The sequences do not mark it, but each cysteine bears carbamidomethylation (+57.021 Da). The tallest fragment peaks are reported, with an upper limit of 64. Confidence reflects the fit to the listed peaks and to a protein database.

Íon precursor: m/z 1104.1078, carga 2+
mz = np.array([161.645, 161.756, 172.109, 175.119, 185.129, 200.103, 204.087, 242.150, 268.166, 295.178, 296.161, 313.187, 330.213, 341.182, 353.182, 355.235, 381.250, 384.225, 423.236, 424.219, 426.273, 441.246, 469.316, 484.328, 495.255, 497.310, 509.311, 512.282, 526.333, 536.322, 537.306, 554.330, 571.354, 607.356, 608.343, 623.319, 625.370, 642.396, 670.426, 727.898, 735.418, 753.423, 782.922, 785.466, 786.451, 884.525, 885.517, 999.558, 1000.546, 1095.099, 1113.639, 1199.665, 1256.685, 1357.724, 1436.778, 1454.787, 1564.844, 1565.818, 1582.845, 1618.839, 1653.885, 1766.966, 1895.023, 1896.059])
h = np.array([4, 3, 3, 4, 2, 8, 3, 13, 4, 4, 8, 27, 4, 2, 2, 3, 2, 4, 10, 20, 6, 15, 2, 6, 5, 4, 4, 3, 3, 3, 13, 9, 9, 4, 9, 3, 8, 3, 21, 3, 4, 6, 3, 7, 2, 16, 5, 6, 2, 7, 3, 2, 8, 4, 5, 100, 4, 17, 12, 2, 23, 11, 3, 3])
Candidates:
* QALQLAQPTGSIDVDVSPVLR: 99%
Chemical formula: C96H163N27O32
Monoisotopic mass: 2206.1957 Da
Bonds covered: 14 of 20
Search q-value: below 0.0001
Neutral mass: 2206.201 Da
Matched peaks: 1454.79 is y14, 313.19 is b3, 1653.89 is y16, 670.43 is y6, 424.22 is b4-NH3, 1565.82 is y15-NH3, 884.53 is y8, 441.25 is b4, 537.31 is b5-NH3, 242.15 is internal-LQ, 1582.85 is y15, 1766.97 is y17, 423.24 is b4-H2O, 608.34 is b6-NH3, 554.33 is b5, 571.35 is y5, 296.16 is b3-NH3, 1256.69 is y12, 200.10 is b2, 625.37 is b6, 1095.10 is prec-H2O(2+), 484.33 is y4, 753.42 is b7, 426.27 is internal-ALQL, 1436.78 is y14-H2O, 1564.84 is y15-H2O, 1357.72 is y13, 175.12 is y1, 735.42 is b7-H2O, 295.18 is b3-H2O, 607.36 is b6-H2O, 355.24 is internal-LQL, 536.32 is b5-H2O, 782.92 is y15-H2O(2+), 727.90 is y14(2+), 1895.02 is y18, 526.33 is a5, 172.11 is a2, 1199.67 is y11, 185.13 is internal-AL, 1618.84 is b16-H2O

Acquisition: The protease here was trypsin. For these spectra the fragmentation method was HCD.